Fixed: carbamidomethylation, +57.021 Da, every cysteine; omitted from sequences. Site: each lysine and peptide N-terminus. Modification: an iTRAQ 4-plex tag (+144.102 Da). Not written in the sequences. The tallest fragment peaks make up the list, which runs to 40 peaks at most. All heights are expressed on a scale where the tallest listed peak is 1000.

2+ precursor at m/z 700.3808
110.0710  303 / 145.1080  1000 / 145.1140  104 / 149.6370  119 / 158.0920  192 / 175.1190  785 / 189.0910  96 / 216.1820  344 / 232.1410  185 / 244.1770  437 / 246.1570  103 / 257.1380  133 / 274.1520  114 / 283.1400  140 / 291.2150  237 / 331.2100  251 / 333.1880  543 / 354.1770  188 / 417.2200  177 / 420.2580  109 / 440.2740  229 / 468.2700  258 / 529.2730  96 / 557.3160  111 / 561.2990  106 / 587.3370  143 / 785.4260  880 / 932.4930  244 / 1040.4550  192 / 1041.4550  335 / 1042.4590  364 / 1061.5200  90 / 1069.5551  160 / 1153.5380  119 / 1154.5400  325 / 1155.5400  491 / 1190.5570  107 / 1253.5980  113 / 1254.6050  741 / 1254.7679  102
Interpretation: SVHFPGQAVGTR - 99%
Theoretical neutral mass: 1398.7490 Da | Matched intensity: 50% | Cleavages seen: 6 of 11 | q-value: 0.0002 | Observed mass: 1398.747 Da | Residues whose order the peaks leave open: P5-V9, G10-T11
Ion assignments:
y1 +R 175.1190
y3 +GT 333.1880
y8 785.4260
y9 +F 932.4930
y10 +H 1069.5551
b1 +S 232.1410
b2 +V 331.2100
b3 +H 468.2700
y1-NH3 158.0920
a3 440.2740
int. PGQ 283.1400
int. PGQA 354.1770
immonium H 110.0710
tag ion 145.1080

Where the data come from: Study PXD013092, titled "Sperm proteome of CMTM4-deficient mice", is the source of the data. Organism: Mus musculus. The sample: material: sperm; itraq mix: Cmtm4 knockout and wild type. The digest was prepared with trypsin. Recorded on Q Exactive.